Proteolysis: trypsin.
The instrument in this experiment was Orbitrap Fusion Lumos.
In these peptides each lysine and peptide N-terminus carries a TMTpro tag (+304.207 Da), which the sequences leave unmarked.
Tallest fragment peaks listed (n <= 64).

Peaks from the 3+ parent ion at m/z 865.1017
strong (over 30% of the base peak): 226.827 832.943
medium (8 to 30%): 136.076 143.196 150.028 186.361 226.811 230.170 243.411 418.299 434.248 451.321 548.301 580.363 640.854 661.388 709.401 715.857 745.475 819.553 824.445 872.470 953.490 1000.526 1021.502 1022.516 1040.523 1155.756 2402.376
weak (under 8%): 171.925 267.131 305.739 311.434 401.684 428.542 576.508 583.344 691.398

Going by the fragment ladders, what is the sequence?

In neutral form, the 3+ precursor at m/z 865.1017 has a mass of 2592.283 Da.

y ladder as read from the C-terminus, with water plus a proton (19.018) as the base:
y1 451.321: +432.303 = K(+304.21)
y2 580.363: +129.042 = E
y3 709.401: +129.038 = E
y4 872.470: +163.069 = Y
y5 1000.526: +128.056 = Q
Interval from the last y ion to the full peptide (MH+): 1592.76 = a stretch of undetermined residues

The b ladder begins at 1.007 (a proton) and is read from the N-terminus:
b2 548.301: +547.294 = possibly D + Q, or E + N, or G + W, after taking off the terminal +304.21 (order not shown)
b3 661.388: +113.087 = L/I
b4 824.445: +163.057 = Y
b5 953.490: +129.045 = E
b6 1040.523: +87.033 = S

Between the cleavages of b 1040.523 and y 1000.526, by the precursor mass: 553.25 = a stretch of undetermined residues

The steps fix (547.294 Da)LYES(553.25 Da)QYEEK, where a mass stands for residues that they leave open. L stands for leucine or isoleucine, which have the same mass.

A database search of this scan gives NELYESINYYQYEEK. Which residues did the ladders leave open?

(+304.21)-NE accounts for the 547.294 gap (calc. 547.293).
INYY accounts for the 553.25 gap (calc. 553.254).
The peptide's calculated mass is 2592.288 Da.

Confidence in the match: very high, 99%
Assigned peaks: 136.08 = Y immonium; 451.32 = y1; 548.30 = b2; 580.36 = y2; 661.39 = b3; 691.40 = y3-H2O; 709.40 = y3; 824.45 = b4; 872.47 = y4; 953.49 = b5; 1000.53 = y5; 1022.52 = b6-H2O; 1040.52 = b6